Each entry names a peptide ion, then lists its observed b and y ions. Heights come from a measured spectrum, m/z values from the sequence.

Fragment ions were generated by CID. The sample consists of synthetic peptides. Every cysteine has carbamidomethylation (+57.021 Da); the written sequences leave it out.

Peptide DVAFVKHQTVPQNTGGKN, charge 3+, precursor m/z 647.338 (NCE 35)
215.103 (8) b2, 286.140 (8) b3
375.199 (2) y4, 408.204 (32) y8^2
433.208 (8) b4, 457.738 (3) y9^2
463.248 (3) b8^2, 476.246 (3) y5
513.772 (5) b9^2, 532.277 (6) b5
563.306 (29) b10^2, 572.291 (3) y11^2
590.289 (5) y6, 611.833 (2) b11^2
675.862 (4) b12^2, 704.868 (8) y13^2
718.348 (1) y7, 732.883 (1) b13^2
754.402 (16) y14^2, 783.407 (1) b14^2
797.430 (7) b7, 811.918 (1) b15^2
815.401 (100) y8, 827.937 (28) y15^2
840.429 (14) b16^2, 863.455 (55) y16^2
904.476 (20) b17^2, 912.989 (6) y17^2
914.469 (5) y9, 925.489 (2) b8
1015.517 (3) y10, 1026.537 (2) b9
1125.605 (15) b10

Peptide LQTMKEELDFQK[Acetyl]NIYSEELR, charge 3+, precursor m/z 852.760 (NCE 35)
288.203 (7) y2, 343.198 (2) b3
398.695 (2) y6^2, 417.246 (10) y3
474.238 (2) b4, 487.255 (2) b8^2
512.259 (2) y8^2, 544.768 (3) b9^2
546.288 (12) y4, 597.312 (11) y9^2
602.333 (4) b5, 618.302 (4) b10^2
633.320 (39) y5, 661.341 (11) y10^2
682.332 (9) b11^2, 731.376 (4) b6
734.875 (18) y11^2, 767.385 (43) b12^2
792.389 (13) y12^2, 796.384 (100) y6
824.406 (53) b13^2, 860.418 (4) b7
880.948 (78) b14^2, 909.468 (17) y7
913.452 (3) y14^2, 962.480 (24) b15^2
973.502 (12) b8, 977.973 (3) y15^2
1005.996 (7) b16^2, 1023.511 (38) y8
1070.517 (12) b17^2, 1088.529 (14) b9
1107.541 (5) y17^2, 1135.038 (15) b18^2
1158.065 (33) y18^2, 1191.580 (22) b19^2
1193.616 (16) y9, 1235.598 (7) b10
1321.675 (4) y10, 1363.656 (8) b11
1533.762 (2) b12

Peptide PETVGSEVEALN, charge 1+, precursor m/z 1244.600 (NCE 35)
427.219 (2) b4, 484.240 (2) b5
571.272 (3) b6, 700.315 (8) b7
799.383 (19) b8, 818.389 (4) y8
917.457 (2) y9, 928.426 (27) b9
999.463 (47) b10, 1018.505 (3) y10
1112.547 (100) b11

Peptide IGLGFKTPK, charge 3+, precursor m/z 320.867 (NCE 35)
171.113 (2) b2, 339.203 (3) y6^2
395.745 (6) y7^2, 424.255 (100) y8^2

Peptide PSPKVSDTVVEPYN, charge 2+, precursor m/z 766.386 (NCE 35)
296.124 (9) y2, 393.177 (43) y3
406.711 (2) b8^2, 410.240 (1) b4
509.308 (4) b5, 522.219 (13) y4
570.301 (1) b11^2, 596.340 (2) b6
618.827 (7) b12^2, 621.288 (8) y5
674.343 (17) y12^2, 700.359 (24) b13^2
711.367 (9) b7, 720.356 (8) y6
812.415 (4) b8, 821.404 (5) y7
911.483 (16) b9, 1010.552 (34) b10
1023.463 (2) y9, 1122.531 (3) y10
1139.594 (100) b11, 1347.679 (1) y12
1399.710 (1) b13

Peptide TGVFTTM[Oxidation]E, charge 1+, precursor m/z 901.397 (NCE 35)
295.096 (16) y2, 396.144 (36) y3
405.213 (6) b4, 497.191 (61) y4
506.261 (9) b5, 607.309 (25) b6
644.260 (100) y5, 743.328 (21) y6
754.344 (32) b7, 800.349 (3) y7

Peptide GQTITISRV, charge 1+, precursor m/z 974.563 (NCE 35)
474.303 (7) y4, 501.267 (7) b5
575.351 (7) y5, 614.351 (13) b6
688.435 (13) y6, 789.483 (13) y7
857.484 (100) b8

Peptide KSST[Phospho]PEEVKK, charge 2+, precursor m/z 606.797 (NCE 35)
216.134 (5) b2, 275.208 (7) y2
303.166 (2) b3, 355.641 (2) b6^2
374.276 (13) y3, 455.718 (4) y7^2
469.697 (5) b8^2, 484.180 (20) b4
499.234 (6) y8^2, 503.319 (11) y4
533.744 (12) b9^2, 542.750 (43) y9^2
581.233 (3) b5, 632.361 (2) y5
710.276 (6) b6, 729.414 (100) y6
839.318 (12) b7, 910.428 (2) y7
938.387 (17) b8, 997.460 (7) y8
1066.482 (22) b9, 1084.492 (16) y9

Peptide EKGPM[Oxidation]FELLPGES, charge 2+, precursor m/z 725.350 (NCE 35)
389.167 (81) y4, 502.251 (15) y5
559.254 (3) b5, 579.797 (2) b10^2
608.308 (2) b11^2, 615.335 (3) y6
660.829 (2) y12^2, 672.829 (43) b12^2
706.323 (4) b6, 744.377 (2) y7
835.365 (3) b7, 891.446 (3) y8
948.450 (11) b8, 1061.534 (100) b9
1192.555 (4) y11, 1215.608 (1) b11

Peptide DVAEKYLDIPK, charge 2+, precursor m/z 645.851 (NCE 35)
215.103 (9) b2, 244.166 (50) y2
286.140 (9) b3, 357.250 (67) y3
374.716 (1) y6^2, 410.216 (3) b7^2
415.182 (13) b4, 438.763 (9) y7^2
472.277 (16) y4, 503.284 (10) y8^2
524.271 (6) b9^2, 538.803 (67) y9^2
543.277 (29) b5, 572.798 (10) b10^2
585.361 (29) y5, 588.337 (47) y10^2
706.341 (16) b6, 748.424 (66) y6
819.425 (21) b7, 876.519 (46) y7
934.452 (100) b8, 1005.562 (20) y8
1047.536 (61) b9, 1076.599 (24) y9
1144.589 (7) b10

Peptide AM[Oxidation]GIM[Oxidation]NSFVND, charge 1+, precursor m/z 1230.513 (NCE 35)
536.221 (11) b5, 581.257 (2) y5
650.264 (19) b6, 695.299 (4) y6
737.296 (17) b7, 842.335 (24) y7
884.364 (50) b8, 955.419 (17) y8
983.432 (100) b9, 1012.440 (18) y9
1097.475 (90) b10, 1159.476 (2) y10

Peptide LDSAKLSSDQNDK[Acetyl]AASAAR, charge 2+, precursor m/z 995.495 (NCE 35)
317.193 (3) y3, 387.187 (4) b4
404.225 (8) y4, 475.262 (11) y5
515.282 (7) b5, 546.299 (11) y6
628.366 (24) b6, 681.816 (1) y13^2
715.398 (12) b7, 716.405 (53) y7
738.358 (2) y14^2, 793.886 (2) b15^2
802.430 (27) b8, 831.432 (14) y8
837.402 (4) b16^2, 872.921 (11) b17^2
881.440 (100) y17^2, 917.457 (32) b9
938.953 (3) y18^2, 945.475 (14) y9
1045.516 (3) b10, 1073.533 (49) y10
1159.559 (5) b11, 1188.560 (22) y11
1274.586 (29) b12, 1275.592 (53) y12
1362.624 (93) y13, 1444.691 (6) b13
1475.708 (50) y14, 1515.729 (6) b14
1586.766 (7) b15, 1603.803 (4) y15
1673.798 (3) b16, 1744.835 (2) b17
1815.872 (4) b18